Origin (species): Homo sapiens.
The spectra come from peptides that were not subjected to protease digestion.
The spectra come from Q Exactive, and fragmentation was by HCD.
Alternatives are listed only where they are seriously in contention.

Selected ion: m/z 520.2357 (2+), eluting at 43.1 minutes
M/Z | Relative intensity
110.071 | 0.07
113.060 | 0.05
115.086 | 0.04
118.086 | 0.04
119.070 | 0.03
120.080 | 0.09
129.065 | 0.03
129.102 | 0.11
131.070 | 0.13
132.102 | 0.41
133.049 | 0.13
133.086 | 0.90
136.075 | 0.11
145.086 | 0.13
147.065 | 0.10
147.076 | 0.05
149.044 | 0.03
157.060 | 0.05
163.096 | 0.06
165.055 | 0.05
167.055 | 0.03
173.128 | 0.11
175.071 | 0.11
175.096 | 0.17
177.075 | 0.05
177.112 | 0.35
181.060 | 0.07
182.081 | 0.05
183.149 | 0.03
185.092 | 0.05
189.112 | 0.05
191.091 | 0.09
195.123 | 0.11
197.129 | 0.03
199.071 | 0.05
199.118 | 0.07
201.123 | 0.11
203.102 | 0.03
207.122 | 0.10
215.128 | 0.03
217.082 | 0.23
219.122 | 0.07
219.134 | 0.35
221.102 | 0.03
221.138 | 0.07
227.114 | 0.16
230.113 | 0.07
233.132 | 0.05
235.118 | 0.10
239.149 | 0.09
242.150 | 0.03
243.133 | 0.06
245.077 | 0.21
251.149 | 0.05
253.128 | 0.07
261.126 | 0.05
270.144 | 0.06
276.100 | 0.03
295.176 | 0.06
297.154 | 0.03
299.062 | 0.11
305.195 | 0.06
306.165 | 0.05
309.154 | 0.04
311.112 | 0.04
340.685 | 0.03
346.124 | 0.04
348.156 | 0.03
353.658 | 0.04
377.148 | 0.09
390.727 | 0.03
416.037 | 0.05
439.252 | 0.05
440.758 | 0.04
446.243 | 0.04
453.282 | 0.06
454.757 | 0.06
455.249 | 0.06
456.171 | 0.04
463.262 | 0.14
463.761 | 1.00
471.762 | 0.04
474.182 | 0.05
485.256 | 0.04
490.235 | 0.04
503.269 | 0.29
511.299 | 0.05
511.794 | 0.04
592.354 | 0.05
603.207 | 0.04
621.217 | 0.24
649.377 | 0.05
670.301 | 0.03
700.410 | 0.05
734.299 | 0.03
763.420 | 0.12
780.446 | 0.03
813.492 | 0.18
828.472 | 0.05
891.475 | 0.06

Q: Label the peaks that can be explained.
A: {"132.102": "y1", "219.134": "y2", "306.165": "y3", "245.077": "b2", "346.124": "b3", "474.182": "b4", "621.217": "b5", "734.299": "b6", "201.123": "y2-18", "456.171": "b4-18", "603.207": "b5-18", "670.301": "b6-64", "217.082": "a2"}

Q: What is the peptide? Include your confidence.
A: {"DETQM[+15.9949]ISSL": 0.99}

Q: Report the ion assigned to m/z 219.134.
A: Assignment for m/z 219.134: y2, i.e. the last 2 residues (SL), charge 1+.